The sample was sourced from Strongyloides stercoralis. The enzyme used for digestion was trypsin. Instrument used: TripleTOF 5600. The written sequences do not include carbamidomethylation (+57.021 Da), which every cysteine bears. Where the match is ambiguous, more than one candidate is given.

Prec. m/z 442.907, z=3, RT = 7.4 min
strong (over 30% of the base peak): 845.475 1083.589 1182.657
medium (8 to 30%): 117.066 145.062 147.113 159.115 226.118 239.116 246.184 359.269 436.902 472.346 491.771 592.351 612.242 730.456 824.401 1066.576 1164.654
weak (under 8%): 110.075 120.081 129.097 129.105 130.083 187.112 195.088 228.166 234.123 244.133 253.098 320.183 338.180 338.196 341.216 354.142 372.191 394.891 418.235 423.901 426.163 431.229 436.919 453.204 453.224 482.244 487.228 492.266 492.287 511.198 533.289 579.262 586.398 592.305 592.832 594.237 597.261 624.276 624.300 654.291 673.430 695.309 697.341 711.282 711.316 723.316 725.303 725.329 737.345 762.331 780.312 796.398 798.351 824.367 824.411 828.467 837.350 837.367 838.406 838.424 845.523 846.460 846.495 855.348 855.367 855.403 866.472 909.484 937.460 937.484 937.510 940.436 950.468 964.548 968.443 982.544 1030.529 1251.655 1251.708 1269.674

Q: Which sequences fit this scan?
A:
- GSVTHDGSNLIVK - confident

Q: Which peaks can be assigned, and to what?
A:
y1 147.11
y2 246.18
y3 359.27
y4 472.35
y5 586.40
y6 673.43
y7 730.46
y8 845.48
y9 982.54
y9^2 491.77
y10 1083.59
y11 1182.66
y11^3 394.89
y12 1269.67
y12^3 423.90
b2 145.06
b3 244.13
b5 482.24
b6 597.26
b7 654.29
b9 855.37
b10 968.44
y4-NH3^2 228.17
y8-NH3 828.47
y9-H2O 964.55
y10-NH3 1066.58
y10-H2O^2 533.29
y11-H2O 1164.65
y12-H2O 1251.66
b3-H2O 226.12
b6-H2O 579.26
b8-H2O 723.32
b9-H2O 837.35
a2 117.07
precursor-H2O^3 436.90
internal-TH 239.12
internal-THD 354.14
internal-GSNL 372.19
H immonium 110.08